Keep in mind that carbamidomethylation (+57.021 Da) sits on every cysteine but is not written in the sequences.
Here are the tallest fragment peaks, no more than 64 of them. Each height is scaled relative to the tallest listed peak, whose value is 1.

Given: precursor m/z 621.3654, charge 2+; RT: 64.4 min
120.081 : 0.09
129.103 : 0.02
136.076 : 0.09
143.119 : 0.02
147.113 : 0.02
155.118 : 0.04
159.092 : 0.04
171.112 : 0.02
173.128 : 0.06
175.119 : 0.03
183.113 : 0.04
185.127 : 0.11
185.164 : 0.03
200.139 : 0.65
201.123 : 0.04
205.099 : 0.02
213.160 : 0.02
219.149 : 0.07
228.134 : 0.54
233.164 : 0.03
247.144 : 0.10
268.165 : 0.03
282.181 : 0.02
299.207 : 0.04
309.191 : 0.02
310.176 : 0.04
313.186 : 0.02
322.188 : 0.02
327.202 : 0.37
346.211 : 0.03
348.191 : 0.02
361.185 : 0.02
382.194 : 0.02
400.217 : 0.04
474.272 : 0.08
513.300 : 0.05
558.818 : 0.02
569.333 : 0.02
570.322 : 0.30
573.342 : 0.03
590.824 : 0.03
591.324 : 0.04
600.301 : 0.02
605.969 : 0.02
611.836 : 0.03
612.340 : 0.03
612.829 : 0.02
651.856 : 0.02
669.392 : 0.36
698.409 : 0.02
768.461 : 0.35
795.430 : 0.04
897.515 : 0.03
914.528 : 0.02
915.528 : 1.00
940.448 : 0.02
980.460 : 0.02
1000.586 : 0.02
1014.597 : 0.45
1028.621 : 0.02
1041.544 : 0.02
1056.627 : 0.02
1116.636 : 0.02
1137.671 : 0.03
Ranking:
  NLVFVVGLSQR(+10), probability 0.99
Molecular formula: C50[13C]6H94N12[15N]4O15; Calculated monoisotopic mass: 1240.7167 Da; Error: -0.4 ppm; Matched intensity: 85%; Backbone bonds with an ion: 9 of 10; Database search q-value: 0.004; Protein: CCR4-NOT transcription complex subunit 4 (CNOT4, O95628)
Assignments: 915.528 [y8]; 200.139 [a2]; 228.134 [b2]; 1014.597 [y9]; 327.202 [b3]; 669.392 [y6]; 768.461 [y7]; 570.322 [y5]; 185.127 [y1]; 247.144 [int VF]; 120.081 [immonium F]; 474.272 [b4]; 219.149 [int VF-CO]; 173.128 [int LS-CO]; 513.300 [y4]; 400.217 [y3]; 183.113 [int LS-H2O]; 310.176 [b3-NH3]; 201.123 [int LS]; 299.207 [a3]; 346.211 [int VFV]; 185.164 [int LV-CO]; 573.342 [b5]; 897.515 [y8-H2O]; 171.112 [int GL]; 213.160 [int LV]; 309.191 [b3-H2O]; 143.119 [int GL-CO]; 313.186 [y2]

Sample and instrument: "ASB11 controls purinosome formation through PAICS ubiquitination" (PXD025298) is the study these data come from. The analysed material came from Homo sapiens. The digestion used trypsin. Ions fragmented via HCD.